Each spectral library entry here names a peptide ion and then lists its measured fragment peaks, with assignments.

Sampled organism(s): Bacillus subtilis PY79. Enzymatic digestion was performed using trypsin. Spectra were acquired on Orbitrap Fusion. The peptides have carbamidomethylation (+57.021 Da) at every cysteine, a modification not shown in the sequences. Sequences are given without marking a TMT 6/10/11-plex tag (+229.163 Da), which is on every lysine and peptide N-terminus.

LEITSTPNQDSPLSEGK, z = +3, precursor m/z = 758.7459
167.082	4	SP-H2O internal
176.160	7	?
178.231	14	?
183.149	16	PL-CO internal
185.092	6	SP internal
211.144	6	PL internal
212.103	16	PN internal
229.130	5	?
230.171	38	intact tag
244.093	4	QD internal
259.267	100	?
280.166	4	SPL-H2O internal
298.177	5	SPL internal
315.260	6	a1
323.136	5	?
340.162	8	PNQ internal
343.255	11	b1
359.213	5	?
376.277	12	y1
433.298	51	y2
438.163	4	?
444.303	6	a2
446.246	4	?
455.190	12	PNQD internal
472.298	47	b2
557.389	8	a3
561.274	9	?
562.342	27	y3
585.383	37	b3
631.362	6	y4-H2O
642.405	4	?
649.374	75	y4
660.343	11	?
668.421	9	b4-H2O
686.431	33	b4
731.380	9	?
737.449	4	?
737.969	8	?
745.468	7	a5
750.958	7	?
755.453	26	b5-H2O
762.458	17	y5
773.463	37	b5
788.403	5	?
812.475	9	?
814.454	5	?
828.507	8	?
830.492	6	?
838.489	10	?
841.503	5	y6-H2O
846.517	21	a6
856.501	36	b6-H2O
859.511	47	y6
874.512	40	b6
903.432	13	?
907.545	5	?
946.544	14	y7
960.452	6	?
1045.566	3	?
1061.571	10	y8
1085.610	8	b8
1316.794	4	?
1358.737	6	?
1359.725	9	?
Probability correct: 0.99

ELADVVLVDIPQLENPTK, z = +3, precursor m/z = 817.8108
110.071	3	?
115.087	5	?
120.081	4	?
136.076	5	?
176.160	3	?
178.236	2	?
183.150	3	?
185.165	4	VL-CO internal
197.129	2	?
201.124	3	?
213.160	5	VL internal
226.119	26	PQ internal
227.103	5	?
230.171	29	intact tag
243.135	2	LE internal
244.094	4	EN internal
259.272	72	?
269.125	3	?
272.173	2	?
328.188	7	LVD internal
339.204	8	IPQ internal
341.147	4	ENP internal
359.214	6	b1
376.277	42	y1
384.153	8	?
395.241	5	?
447.315	2	?
468.247	7	PQLE internal
472.299	7	b2
475.346	4	?
477.325	9	y2
487.309	3	?
489.362	10	?
543.336	7	b3
548.326	4	?
556.368	3	y3-H2O
574.378	64	y3
582.291	3	PQLEN internal
589.389	12	?
602.446	4	?
605.352	2	?
658.364	68	b4
671.396	3	y4-NH3
688.422	23	y4
699.500	14	?
729.438	4	a5
757.432	89	b5
771.447	3	?
785.428	2	?
800.450	5	?
801.434	5	?
813.542	3	?
828.507	4	a6
849.475	3	?
856.501	100	b6
930.549	14	y6
969.585	36	b7
1041.583	3	y7-NH3
1058.603	3	y7
1068.654	6	b8
1138.639	4	y8-NH3
1155.661	28	y8
1183.680	48	b9
1296.763	2	b10
Probability correct: 0.99

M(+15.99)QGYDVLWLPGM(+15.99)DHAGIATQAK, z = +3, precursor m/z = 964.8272
110.071	8	immonium H
136.076	3	immonium Y
150.117	2	?
159.092	22	immonium W
176.160	5	?
178.233	3	?
188.160	4	?
209.104	2	?
230.170	33	intact tag
248.181	4	?
259.268	100	?
313.208	3	?
330.235	4	?
353.146	5	?
358.229	7	?
376.276	20	y1
377.207	3	b1
417.145	4	PGM(+15.99)D internal
441.266	4	b2-CH4SO
447.314	12	y2
459.277	5	?
462.211	6	?
490.206	5	?
498.288	3	b3-CH4SO
559.341	4	?
561.243	4	?
562.287	2	b3
575.373	9	y3
587.337	9	?
592.352	3	?
618.264	4	?
633.357	3	?
661.353	5	b4-CH4SO
676.421	13	y4
703.355	2	?
725.351	3	b4
731.350	3	?
747.459	22	y5
776.380	44	b5-CH4SO
840.378	24	b5
847.453	4	?
860.544	5	y6
875.449	32	b6-CH4SO
902.483	3	?
903.485	6	?
917.564	25	y7
939.447	20	b6
960.538	5	?
988.533	32	b7-CH4SO
988.617	3	?
1017.508	2	?
1026.589	3	?
1045.554	3	?
1052.531	23	b7
1125.660	8	y9
1130.615	4	?
1146.616	7	?
1174.613	16	b8-CH4SO
1238.608	4	b8
1287.697	10	b9-CH4SO
1341.734	4	?
1477.797	15	y13-CH4SO
1541.798	3	y13
1770.926	3	?
Probability correct: 0.99